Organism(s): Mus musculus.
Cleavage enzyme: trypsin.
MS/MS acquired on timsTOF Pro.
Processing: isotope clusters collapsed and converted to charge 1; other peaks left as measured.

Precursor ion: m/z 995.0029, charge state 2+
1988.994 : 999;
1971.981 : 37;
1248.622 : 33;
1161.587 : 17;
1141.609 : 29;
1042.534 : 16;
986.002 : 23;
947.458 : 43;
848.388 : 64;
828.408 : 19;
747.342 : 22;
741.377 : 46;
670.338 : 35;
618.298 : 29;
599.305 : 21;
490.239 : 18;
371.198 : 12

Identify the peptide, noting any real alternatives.
LQELDAASK[hydroxyisobutyryl]VTEQEWR (fairly confident, 90%)

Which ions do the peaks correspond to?
y3 at 490.239, y4 at 618.298, y5 at 747.342, y6 at 848.388, y7 at 947.458, y8 at 1161.587, y9 at 1248.622, b5 at 599.305, b6 at 670.338, b7 at 741.377, b8 at 828.408, b9 at 1042.534, b10 at 1141.609, precursor-18^2+ at 986.002, precursor at 1988.994